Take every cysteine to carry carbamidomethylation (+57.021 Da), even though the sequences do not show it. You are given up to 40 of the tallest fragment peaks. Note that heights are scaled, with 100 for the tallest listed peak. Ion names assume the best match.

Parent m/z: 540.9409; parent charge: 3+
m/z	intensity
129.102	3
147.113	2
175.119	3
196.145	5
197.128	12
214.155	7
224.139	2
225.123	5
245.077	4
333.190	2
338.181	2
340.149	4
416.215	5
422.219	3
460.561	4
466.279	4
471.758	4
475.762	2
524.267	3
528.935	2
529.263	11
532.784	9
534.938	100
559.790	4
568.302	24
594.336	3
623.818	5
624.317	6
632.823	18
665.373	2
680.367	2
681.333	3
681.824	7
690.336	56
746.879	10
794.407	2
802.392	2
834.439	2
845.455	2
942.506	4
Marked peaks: 175.12 y1; 338.18 y2; 466.28 y3; 594.34 y4; 665.37 y5; 333.19 y5^2+; 475.76 y7^2+; 532.78 y8^2+; 568.30 y9^2+; 632.82 y10^2+; 422.22 y10^3+; 690.34 y11^2+; 460.56 y11^3+; 746.88 y12^2+; 524.27 y8-NH3^2+; 559.79 y9-NH3^2+; 623.82 y10-H2O^2+; 681.33 y11-H2O^2+; 681.82 y11-NH3^2+; 224.14 b2-H2O; 225.12 b2-NH3; 340.15 b3-NH3; 214.16 a2; 534.94 precursor-H2O^3+; 245.08 internal-DE; 624.32 y10-H2O^2+ isotope
ID: QLDEANREAQKYR - 0.99
Elemental formula: C67H109N23O24
Theoretical neutral mass: 1619.8016 Da
Precursor error: -0.4 ppm
Measured neutral mass: 1619.801 Da
Order taken from the database: R7-E8

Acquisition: Experimental condition: run type: standard. Spectra were acquired by HCD fragmentation. Sample: chemically synthesised peptides.